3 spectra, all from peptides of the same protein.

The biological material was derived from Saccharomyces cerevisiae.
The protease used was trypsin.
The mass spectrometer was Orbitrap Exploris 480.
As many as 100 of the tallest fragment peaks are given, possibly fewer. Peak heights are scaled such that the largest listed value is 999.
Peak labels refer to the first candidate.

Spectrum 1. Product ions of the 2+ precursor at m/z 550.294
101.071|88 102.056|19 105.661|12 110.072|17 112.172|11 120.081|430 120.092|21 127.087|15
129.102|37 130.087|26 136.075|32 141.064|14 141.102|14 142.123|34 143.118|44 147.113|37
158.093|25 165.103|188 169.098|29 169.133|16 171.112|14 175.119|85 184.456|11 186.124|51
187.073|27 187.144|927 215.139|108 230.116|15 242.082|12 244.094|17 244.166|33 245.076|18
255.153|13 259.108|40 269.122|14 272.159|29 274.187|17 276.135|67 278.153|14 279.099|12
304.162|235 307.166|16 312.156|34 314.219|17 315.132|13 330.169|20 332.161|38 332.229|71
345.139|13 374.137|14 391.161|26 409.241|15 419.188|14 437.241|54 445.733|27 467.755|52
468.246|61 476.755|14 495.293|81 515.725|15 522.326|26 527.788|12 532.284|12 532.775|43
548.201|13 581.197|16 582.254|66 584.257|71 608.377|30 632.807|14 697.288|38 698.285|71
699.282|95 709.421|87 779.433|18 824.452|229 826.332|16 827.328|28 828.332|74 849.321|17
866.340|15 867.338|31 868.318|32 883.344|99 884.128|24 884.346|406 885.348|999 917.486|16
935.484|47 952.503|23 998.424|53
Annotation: imm. F at 120.081, y(6) at 824.452, imm. Q at 101.071, y(5) at 709.421, y(3) at 495.293, y(2) at 332.229, b(2) at 276.135, y(7)-NH3²⁺ at 468.246, y(7)-H2O²⁺ at 467.755, y(7)-NH3 at 935.484, b(2)-NH3 at 259.108, y(1) at 147.113, y(1)-H2O at 129.102, internal-DTL-H2O at 312.156, imm. Y at 136.075, y(4) at 608.377, y(1)-NH3 at 130.087, b(3) at 391.161, y(7) at 952.503, internal-DTL at 330.169, y(2)-H2O at 314.219, y(7)²⁺ at 476.755, b(3)-NH3 at 374.137, internal-QDT at 345.139
Call: FQDTLYK[Carbamidomethyl]K
Chance of being right: 90%

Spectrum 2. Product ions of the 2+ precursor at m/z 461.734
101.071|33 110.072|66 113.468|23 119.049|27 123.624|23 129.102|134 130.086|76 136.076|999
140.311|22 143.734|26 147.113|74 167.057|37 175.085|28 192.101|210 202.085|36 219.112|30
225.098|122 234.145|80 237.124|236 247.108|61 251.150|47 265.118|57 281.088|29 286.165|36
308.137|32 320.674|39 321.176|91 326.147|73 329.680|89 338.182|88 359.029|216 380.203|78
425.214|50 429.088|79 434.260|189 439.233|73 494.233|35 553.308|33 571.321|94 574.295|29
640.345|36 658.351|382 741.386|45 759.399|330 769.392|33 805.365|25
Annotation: imm. Y at 136.076, y(6) at 658.351, y(7) at 759.399, a(2) at 237.124, y(4) at 434.260, y(1)-H2O at 129.102, internal-SH at 225.098, y(5) at 571.321, y(3) at 321.176, y(6)²⁺ at 329.680, internal-SHL at 338.182, y(2) at 234.145, y(7)²⁺ at 380.203, y(1)-NH3 at 130.086, y(1) at 147.113, internal-TSH at 326.147, internal-TSHL at 439.233, imm. H at 110.072, b(2)-H2O at 247.108, b(2) at 265.118, internal-SHLS at 425.214, internal-HL at 251.150, y(7)-H2O at 741.386, y(6)-H2O²⁺ at 320.674, y(5)²⁺ at 286.165, y(6)-H2O at 640.345, y(5)-H2O at 553.308, internal-TSH-H2O at 308.137
Call: YTSHLSSK
Chance of being right: 99%

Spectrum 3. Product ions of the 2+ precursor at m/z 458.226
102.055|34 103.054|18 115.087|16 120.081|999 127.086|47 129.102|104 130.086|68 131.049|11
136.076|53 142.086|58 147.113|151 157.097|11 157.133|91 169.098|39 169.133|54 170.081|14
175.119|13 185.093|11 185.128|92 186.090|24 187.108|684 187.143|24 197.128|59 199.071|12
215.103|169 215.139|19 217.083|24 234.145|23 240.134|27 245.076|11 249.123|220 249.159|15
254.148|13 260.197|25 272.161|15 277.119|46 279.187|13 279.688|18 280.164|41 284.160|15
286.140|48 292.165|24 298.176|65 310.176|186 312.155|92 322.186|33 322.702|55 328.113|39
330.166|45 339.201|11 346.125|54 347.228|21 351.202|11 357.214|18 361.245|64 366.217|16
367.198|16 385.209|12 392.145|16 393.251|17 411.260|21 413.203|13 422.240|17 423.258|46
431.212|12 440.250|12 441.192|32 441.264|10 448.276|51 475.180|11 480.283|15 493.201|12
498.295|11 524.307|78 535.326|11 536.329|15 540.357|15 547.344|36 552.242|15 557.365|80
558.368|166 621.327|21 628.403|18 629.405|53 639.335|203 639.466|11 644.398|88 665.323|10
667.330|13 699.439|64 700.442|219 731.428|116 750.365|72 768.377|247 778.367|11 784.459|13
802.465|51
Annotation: imm. F at 120.081, y(6) at 768.377, a(2) at 249.123, y(5) at 639.335, y(2) at 310.176, y(1) at 147.113, y(1)-H2O at 129.102, internal-DTL-H2O at 312.155, y(4) at 524.307, y(6)-H2O at 750.365, y(1)-NH3 at 130.086, internal-Q[Deamidated]DT at 346.125, imm. Y at 136.076, y(3) at 423.258, b(2) at 277.119, internal-DTL at 330.166, internal-Q[Deamidated]DT-H2O at 328.113, y(2)-H2O at 292.165, y(5)-H2O at 621.327, b(3) at 392.145, b(4)-H2O at 475.180
Call: FQ[Deamidated]DTLYK
Chance of being right: 99%

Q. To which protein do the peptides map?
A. Cytochrome b-c1 complex subunit 10, mitochondrial (QCR10, P37299).

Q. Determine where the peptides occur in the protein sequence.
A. YTSHLSSK (3-10), FQDTLYK (51-57), FQDTLYKK (51-58).

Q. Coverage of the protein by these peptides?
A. Covered residues: 16/77 (21%).